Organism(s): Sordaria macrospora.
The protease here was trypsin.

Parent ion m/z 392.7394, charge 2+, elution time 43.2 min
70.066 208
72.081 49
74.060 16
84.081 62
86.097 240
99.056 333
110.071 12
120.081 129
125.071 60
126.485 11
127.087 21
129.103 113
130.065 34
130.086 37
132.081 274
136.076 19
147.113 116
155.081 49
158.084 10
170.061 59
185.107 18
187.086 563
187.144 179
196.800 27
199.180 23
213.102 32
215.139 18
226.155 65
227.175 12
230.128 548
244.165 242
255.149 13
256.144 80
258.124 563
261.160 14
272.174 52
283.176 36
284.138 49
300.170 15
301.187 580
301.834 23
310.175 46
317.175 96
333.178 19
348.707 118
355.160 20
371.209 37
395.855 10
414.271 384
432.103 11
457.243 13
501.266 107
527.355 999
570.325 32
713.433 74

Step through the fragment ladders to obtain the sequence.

Converting the precursor at m/z 392.7394 (2+) to neutral mass gives 783.464 Da.

The y series is read from the C-terminus and starts from water plus a proton (19.018):
y1 147.113: +128.095 = K
y2 244.165: +97.052 = P
y3 301.187: +57.022 = G
y4 414.271: +113.084 = L/I
y5 527.355: +113.084 = L/I
y6 713.433: +186.078 = W
What remains between the final y ion and the whole peptide (MH+)? 71.04 = A

Starting from a proton (1.007), the b series reads from the N-terminus:
b2 258.124: +257.117 = a gap that may be A + W, or E + Q (this step gives no order)
b3 371.209: +113.085 = L/I

The peptide AWILGPK is the match, with a theoretical mass of 783.464 Da. Note that the steps do not separate L from I.

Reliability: 99%
Peak assignments:
147.113 → y1
244.165 → y2
301.187 → y3
414.271 → y4
527.355 → y5
713.433 → y6
258.124 → b2
371.209 → b3
129.103 → y1-H2O
130.086 → y1-NH3
226.155 → y2-H2O
283.176 → y3-H2O
348.707 → y6-NH3++
230.128 → a2
127.087 → internal-GP-CO
155.081 → internal-GP
199.180 → internal-IL-CO
227.175 → internal-IL
272.174 → internal-WI-CO
300.170 → internal-WI
70.066 → immonium P
84.081 → immonium K-NH3
86.097 → immonium L/I